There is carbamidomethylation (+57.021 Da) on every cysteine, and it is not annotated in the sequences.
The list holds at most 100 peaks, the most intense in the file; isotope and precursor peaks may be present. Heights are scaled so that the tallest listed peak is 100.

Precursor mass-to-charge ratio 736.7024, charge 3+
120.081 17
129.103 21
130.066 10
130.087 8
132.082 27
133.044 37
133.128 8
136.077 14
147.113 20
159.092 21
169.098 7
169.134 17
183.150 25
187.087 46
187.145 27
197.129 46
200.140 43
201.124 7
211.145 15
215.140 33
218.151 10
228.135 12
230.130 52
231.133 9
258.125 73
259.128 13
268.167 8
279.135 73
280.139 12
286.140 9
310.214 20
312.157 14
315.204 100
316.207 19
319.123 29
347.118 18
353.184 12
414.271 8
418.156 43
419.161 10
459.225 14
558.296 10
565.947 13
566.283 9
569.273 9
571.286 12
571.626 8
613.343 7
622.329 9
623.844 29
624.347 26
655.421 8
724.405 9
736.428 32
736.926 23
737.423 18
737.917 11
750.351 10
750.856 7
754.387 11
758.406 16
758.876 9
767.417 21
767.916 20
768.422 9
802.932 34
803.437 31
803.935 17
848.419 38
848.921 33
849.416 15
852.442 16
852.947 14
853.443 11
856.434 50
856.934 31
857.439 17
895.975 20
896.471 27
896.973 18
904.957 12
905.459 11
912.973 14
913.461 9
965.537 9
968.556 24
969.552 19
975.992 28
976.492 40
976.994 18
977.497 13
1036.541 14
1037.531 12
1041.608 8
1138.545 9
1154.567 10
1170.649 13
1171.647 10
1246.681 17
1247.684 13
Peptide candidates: {"AWCWASYLEEEKAVAVPAK": "very strong, 99%"}
Elemental formula: C102H150N24O29S; Monoisotopic mass: 2207.0721 Da; Precursor error: +6.0 ppm; Organism: Homo sapiens; Observed mass: 2207.085 Da
Interpreted peaks: 129.103: y1-H2O, 130.087: y1-NH3, 133.044: imm C(cam), 136.077: imm Y, 147.113: y1, 159.092: imm W, 200.140: y2-H2O, 201.124: y2-NH3, 218.151: y2, 230.130: a2, 231.133: a2 13C, 258.125: b2, 259.128: b2 13C, 268.167: AVP internal, 315.204: y3, 316.207: y3 13C, 414.271: y4, 418.156: b3, 419.161: b3 13C, 655.421: y7, 758.406: y14-H2O(2+), 767.417: y14(2+), 767.916: y14(2+) 13C, 768.422: y14(2+) 13C2, 802.932: y15(2+), 803.437: y15(2+) 13C, 803.935: y15(2+) 13C2, 895.975: y16(2+), 896.471: y16(2+) 13C, 896.973: y16(2+) 13C2, 975.992: y17(2+), 976.492: y17(2+) 13C, 976.994: y17(2+) 13C2, 977.497: y17(2+) 13C3, 1041.608: y10, 1170.649: y11, 1171.647: y11 13C

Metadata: Species sampled: Homo sapiens. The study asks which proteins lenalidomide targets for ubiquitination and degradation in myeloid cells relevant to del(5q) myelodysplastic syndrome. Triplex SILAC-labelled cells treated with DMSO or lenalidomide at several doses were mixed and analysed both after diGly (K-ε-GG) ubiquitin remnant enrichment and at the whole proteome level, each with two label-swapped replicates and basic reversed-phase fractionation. Digested with trypsin. The method of fragmentation was HCD.